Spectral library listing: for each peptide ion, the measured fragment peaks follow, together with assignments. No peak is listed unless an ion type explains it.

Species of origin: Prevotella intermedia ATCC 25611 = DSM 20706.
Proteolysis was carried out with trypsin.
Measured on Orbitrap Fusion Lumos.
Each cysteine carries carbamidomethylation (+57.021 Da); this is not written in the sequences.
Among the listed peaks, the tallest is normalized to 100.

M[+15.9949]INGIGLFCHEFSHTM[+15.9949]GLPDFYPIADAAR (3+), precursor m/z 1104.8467
110.071;4% Imm-H
172.071;3% int(NG)
175.118;8% y1
197.128;5% b2-64
213.087;4% int(PD)
228.134;3% int(IN)
233.131;33% a2
261.126;13% b2
285.156;4% int(ING)
311.171;5% b3-64
317.193;30% y3
360.155;6% int(PDF)
368.193;13% b4-64
375.169;9% b3
432.191;15% b4
432.220;3% y4
503.257;7% y5
696.368;3% y7-17
713.393;40% y7
876.456;13% y8
1023.524;35% y9
1138.549;7% y10
1146.026;3% y20(2+)
1218.583;3% y11-17
1235.603;100% y11
1267.577;4% y22-64(2+)
1299.573;6% y22(2+)
1348.685;4% y12
1352.631;8% y24-64(2+)
1384.628;10% y24(2+)
1405.707;14% y13
1488.740;9% y14-64
1552.742;3% y14
1589.787;6% y15-64
1653.790;4% y15
1726.841;4% y16-64
How sure: high

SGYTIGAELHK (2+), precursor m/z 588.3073
86.096;15% Imm-L/I
110.071;8% Imm-H
129.102;30% y1-18
130.086;6% y1-17
136.075;100% Imm-Y
143.117;9% int(IG-28)
147.112;23% y1
171.113;9% int(IG)
187.144;15% int(TI-28)
197.128;7% int(TI-18)
215.139;8% int(TI)
247.108;9% int(YT-18)
251.149;7% int(LH)
254.150;7% int(TIG-18)
258.108;9% int(GAE)
265.118;21% int(YT)
266.161;11% y2-18
272.159;8% int(TIG)
280.129;7% a3
284.171;31% y2
308.124;20% b3
391.161;32% b4-18
397.254;8% y3
409.171;24% b4
526.300;7% y4
654.356;70% y6
749.432;6% y7-18
767.439;46% y7
868.487;48% y8
892.442;6% b9
How sure: high

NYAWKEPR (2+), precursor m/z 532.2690
84.045;7% Imm-E-18
84.081;13% Imm-K-17
102.055;7% Imm-E
112.087;7% Imm-R-17
136.076;84% Imm-Y
159.092;17% Imm-W
175.120;30% y1
250.120;79% a2
255.147;7% y2-17
258.126;6% int(AW)
261.089;12% b2-17
272.174;100% y2
278.116;53% b2
315.184;6% int(WK)
332.126;8% b3-17
349.153;39% b3
358.201;10% y5(2+)
393.720;17% y6(2+)
401.217;14% y3
444.227;5% int(WKE)
475.252;15% y7(2+)
515.265;7% int(AWKE)
523.764;12% prec-17(2+)
529.314;46% y4
715.394;72% y5
786.433;98% y6
792.374;8% b6
How sure: high